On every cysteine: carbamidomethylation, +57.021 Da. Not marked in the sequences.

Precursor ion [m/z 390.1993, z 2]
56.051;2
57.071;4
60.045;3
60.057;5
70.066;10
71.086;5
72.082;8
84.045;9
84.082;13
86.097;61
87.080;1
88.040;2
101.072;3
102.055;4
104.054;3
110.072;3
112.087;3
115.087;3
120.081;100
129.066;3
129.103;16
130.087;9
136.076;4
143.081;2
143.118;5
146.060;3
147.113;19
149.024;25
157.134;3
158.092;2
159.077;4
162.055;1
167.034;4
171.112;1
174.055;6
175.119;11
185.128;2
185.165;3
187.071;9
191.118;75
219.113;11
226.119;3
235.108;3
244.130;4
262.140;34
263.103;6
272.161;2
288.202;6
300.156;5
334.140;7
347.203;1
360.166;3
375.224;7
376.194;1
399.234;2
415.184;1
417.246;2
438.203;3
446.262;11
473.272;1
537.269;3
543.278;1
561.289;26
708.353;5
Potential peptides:
1. AFDAIDK - 99%
Backbone bonds with an ion: 6 of 6
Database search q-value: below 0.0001
Protein's organism: Paracoccus denitrificans
Observed mass: 778.384 Da
Order not fixed by the main ion series: none
Interpreted peaks:
Imm-K-NH3	84.082
Imm-L/I	86.097
Imm-D	88.040
Imm-F	120.081
y1-H2O	129.103
y1-NH3	130.087
y1	147.113
int AI-CO	157.134
int DA-CO	159.077
int AI	185.128
int DA	187.071
a2	191.118
b2	219.113
int FD-CO	235.108
y2-H2O	244.130
y2	262.140
int FD	263.103
int DAI	300.156
b3	334.140
y3	375.224
int DAID	415.184
y4	446.262
y5-H2O	543.278
y5	561.289
y6	708.353

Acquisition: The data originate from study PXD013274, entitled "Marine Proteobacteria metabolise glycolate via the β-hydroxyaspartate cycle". The specimen is from Paracoccus denitrificans PD1222. Experimental condition: strain: PD1222; material: cells; time: mid-exponential phase; extract: SDS lysate, tryptic peptides (SP3). Protease used: trypsin. Measured on Q Exactive.